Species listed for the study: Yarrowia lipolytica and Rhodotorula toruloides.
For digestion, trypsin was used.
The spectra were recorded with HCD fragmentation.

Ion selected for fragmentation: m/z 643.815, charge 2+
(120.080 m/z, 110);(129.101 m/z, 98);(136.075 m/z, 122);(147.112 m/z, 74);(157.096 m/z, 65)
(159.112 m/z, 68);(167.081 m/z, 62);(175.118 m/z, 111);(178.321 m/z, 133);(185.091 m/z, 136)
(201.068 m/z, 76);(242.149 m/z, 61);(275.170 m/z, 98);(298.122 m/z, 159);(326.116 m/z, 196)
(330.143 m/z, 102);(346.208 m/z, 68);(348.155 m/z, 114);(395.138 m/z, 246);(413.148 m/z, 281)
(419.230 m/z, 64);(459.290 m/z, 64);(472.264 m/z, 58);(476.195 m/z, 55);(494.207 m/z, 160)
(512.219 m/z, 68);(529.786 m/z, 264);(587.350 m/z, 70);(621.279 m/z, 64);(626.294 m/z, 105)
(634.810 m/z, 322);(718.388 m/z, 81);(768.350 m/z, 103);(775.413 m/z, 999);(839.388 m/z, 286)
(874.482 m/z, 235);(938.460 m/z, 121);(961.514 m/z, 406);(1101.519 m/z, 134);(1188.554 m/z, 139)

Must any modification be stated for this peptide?
Yes. Modification(s): N-ethylmaleimide on C1.

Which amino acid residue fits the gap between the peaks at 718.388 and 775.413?
Gap: 57.025 | Match: glycine (G) | Residue mass: 57.021

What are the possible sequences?
C(+125.05)PSVGMQLAGAK
Posterior probability: 0.99
Other contenders: -

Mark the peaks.
m/z 129.101: y1-H2O
m/z 147.112: y1
m/z 157.096: VG internal
m/z 167.081: PS-H2O internal
m/z 185.091: PS internal
m/z 201.068: a1
m/z 242.149: QL internal
m/z 275.170: y3
m/z 298.122: a2
m/z 326.116: b2
m/z 346.208: y4
m/z 395.138: b3-H2O
m/z 413.148: b3
m/z 459.290: y5
m/z 494.207: b4-H2O
m/z 512.219: b4
m/z 529.786: y11^2
m/z 587.350: y6
m/z 634.810: prec-H2O^2
m/z 718.388: y7
m/z 775.413: y8
m/z 874.482: y9
m/z 961.514: y10